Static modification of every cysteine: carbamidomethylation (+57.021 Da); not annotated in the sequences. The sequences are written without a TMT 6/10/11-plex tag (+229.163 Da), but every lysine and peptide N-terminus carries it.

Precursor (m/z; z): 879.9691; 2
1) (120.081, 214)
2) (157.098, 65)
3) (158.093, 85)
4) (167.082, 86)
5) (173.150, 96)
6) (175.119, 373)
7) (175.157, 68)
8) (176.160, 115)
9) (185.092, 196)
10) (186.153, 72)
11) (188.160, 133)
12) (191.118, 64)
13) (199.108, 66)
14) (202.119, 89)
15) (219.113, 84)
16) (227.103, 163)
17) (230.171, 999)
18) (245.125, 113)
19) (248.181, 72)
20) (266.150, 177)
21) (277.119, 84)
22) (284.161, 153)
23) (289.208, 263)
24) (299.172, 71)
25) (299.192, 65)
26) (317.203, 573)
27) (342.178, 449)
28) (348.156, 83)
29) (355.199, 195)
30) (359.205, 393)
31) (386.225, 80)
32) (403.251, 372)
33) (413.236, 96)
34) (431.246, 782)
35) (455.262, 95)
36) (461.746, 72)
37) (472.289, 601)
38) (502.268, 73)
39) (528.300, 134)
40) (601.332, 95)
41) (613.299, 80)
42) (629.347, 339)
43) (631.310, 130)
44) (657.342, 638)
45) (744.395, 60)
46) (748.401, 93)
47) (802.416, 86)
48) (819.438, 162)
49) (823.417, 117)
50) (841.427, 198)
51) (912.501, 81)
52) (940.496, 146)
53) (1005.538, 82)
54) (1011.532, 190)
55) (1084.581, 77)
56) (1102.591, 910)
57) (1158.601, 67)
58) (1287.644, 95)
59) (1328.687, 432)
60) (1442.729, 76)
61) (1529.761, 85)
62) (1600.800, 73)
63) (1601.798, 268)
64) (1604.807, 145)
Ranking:
1) SNPEPSVAFELPSR, probability 0.99
Modified residues: only the fixed ones
Molecular formula: C75[13C]4H124N19[15N]O25
Protein: Myelin-associated glycoprotein (Mag, P20917)
Location: 436-449
Residues whose order the peaks leave open: P12-S13
Fragment assignments:
1) (120.081, 214) "F immonium"
2) (157.098, 65) "internal PS-CO"
3) (158.093, 85) "y1-NH3"
4) (167.082, 86) "internal PS-H2O"
5) (173.150, 96) "n/a"
6) (175.119, 373) "y1"
7) (175.157, 68) "n/a"
8) (176.160, 115) "n/a"
9) (185.092, 196) "internal PS"
10) (186.153, 72) "n/a"
11) (188.160, 133) "n/a"
12) (191.118, 64) "internal AF-CO"
13) (199.108, 66) "internal PE-CO"
14) (202.119, 89) "n/a"
15) (219.113, 84) "internal AF"
16) (227.103, 163) "internal PE"
17) (230.171, 999) "tag ion"
18) (245.125, 113) "y2-NH3"
19) (248.181, 72) "n/a"
20) (266.150, 177) "internal PSV-H2O"
21) (277.119, 84) "internal FE"
22) (284.161, 153) "internal PSV"
23) (289.208, 263) "a1"
24) (299.172, 71) "n/a"
25) (299.192, 65) "n/a"
26) (317.203, 573) "b1"
27) (342.178, 449) "y3-NH3"
28) (348.156, 83) "internal AFE"
29) (355.199, 195) "internal PSVA"
30) (359.205, 393) "y3"
31) (386.225, 80) "n/a"
32) (403.251, 372) "a2"
33) (413.236, 96) "b2-H2O"
34) (431.246, 782) "b2"
35) (455.262, 95) "y4-NH3"
36) (461.746, 72) "n/a"
37) (472.289, 601) "y4"
38) (502.268, 73) "internal PSVAF"
39) (528.300, 134) "b3"
40) (601.332, 95) "y5"
41) (613.299, 80) "n/a"
42) (629.347, 339) "a4"
43) (631.310, 130) "internal PSVAFE"
44) (657.342, 638) "b4"
45) (744.395, 60) "n/a"
46) (748.401, 93) "y6"
47) (802.416, 86) "y7-NH3"
48) (819.438, 162) "y7"
49) (823.417, 117) "b6-H2O"
50) (841.427, 198) "b6"
51) (912.501, 81) "a7"
52) (940.496, 146) "b7"
53) (1005.538, 82) "y9"
54) (1011.532, 190) "b8"
55) (1084.581, 77) "y10-H2O"
56) (1102.591, 910) "y10"
57) (1158.601, 67) "b9"
58) (1287.644, 95) "b10"
59) (1328.687, 432) "y12"
60) (1442.729, 76) "y13"
61) (1529.761, 85) "n/a"
62) (1600.800, 73) "n/a"
63) (1601.798, 268) "n/a"
64) (1604.807, 145) "n/a"

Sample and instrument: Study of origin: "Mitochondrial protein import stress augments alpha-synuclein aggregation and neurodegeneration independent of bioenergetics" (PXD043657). Taxon: Mus musculus. Recorded for this sample: material: spinal cord, Triton X-100 insoluble fraction; extract: 0.5% Triton X-100 insoluble fraction. Digest: trypsin. Note that the instrument was Orbitrap Fusion Lumos.